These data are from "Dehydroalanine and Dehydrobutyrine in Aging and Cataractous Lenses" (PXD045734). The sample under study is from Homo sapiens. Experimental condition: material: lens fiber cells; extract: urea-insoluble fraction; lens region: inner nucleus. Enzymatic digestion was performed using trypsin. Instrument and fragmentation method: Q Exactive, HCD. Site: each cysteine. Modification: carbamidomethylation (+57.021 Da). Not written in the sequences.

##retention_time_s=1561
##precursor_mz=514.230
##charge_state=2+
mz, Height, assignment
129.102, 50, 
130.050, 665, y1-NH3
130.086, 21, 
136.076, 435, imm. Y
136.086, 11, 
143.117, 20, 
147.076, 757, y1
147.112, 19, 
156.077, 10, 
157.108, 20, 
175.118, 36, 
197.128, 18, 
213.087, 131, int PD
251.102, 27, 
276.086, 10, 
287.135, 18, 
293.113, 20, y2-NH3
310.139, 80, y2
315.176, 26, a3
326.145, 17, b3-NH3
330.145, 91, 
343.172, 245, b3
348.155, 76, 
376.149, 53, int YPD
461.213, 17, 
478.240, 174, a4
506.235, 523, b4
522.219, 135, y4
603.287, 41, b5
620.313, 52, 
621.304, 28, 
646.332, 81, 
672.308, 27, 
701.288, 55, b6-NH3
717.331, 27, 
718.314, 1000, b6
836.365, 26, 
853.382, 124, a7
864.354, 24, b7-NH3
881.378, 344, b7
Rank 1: RGEYPDYQ (confidence 99%)
Chemical formula: C45H62N12O16; Theoretical neutral mass: 1026.4407 Da; Share of listed intensity explained: 88%; Bond coverage: 5 of 7; Neutral mass: 1026.445 Da; Peptide ends: one end was not made by the enzyme; Residues the ladder does not order: R1-E3